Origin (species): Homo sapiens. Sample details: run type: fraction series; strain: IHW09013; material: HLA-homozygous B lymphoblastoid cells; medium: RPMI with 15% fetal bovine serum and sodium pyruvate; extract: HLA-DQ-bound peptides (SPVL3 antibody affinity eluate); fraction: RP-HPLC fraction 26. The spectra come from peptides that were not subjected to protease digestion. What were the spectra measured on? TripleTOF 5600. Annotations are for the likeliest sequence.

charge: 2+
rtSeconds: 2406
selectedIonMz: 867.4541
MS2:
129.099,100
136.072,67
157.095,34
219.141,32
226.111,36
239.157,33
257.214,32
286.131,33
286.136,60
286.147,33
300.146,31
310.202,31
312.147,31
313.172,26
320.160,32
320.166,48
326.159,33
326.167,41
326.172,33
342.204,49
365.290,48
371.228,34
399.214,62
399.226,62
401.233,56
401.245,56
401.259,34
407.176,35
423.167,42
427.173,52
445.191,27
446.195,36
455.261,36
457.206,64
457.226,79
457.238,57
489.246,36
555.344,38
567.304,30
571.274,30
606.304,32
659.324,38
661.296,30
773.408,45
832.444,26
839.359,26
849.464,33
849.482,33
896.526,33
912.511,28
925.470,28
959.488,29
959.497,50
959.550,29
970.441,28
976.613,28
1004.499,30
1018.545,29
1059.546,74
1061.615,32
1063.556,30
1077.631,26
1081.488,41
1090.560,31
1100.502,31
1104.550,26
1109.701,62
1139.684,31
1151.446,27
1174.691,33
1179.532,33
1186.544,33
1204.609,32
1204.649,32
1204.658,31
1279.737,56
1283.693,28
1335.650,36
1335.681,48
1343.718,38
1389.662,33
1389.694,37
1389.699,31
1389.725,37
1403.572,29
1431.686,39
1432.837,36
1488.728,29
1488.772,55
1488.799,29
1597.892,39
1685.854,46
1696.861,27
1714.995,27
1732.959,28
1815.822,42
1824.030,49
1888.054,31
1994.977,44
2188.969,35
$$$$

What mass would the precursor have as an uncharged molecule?
That works out to 1732.894 Da: (m/z − 1.00728) × 2.

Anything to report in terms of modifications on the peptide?
No, there is none to report.

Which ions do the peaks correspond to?
y5 = 555.34, y9 = 1018.55, y10 = 1204.65, y11 = 1335.68, b2 = 157.10, b3 = 286.14, b4 = 399.23, b10 = 1179.53, b12 = 1389.69, b13 = 1488.77, y11-H2O²⁺ = 659.32, y12-NH3 = 1431.69, a2 = 129.10, a4 = 371.23

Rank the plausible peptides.
VGEIMWGYKDPLVNL (prob. 99%)

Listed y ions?
y5, y9, y10 and y11.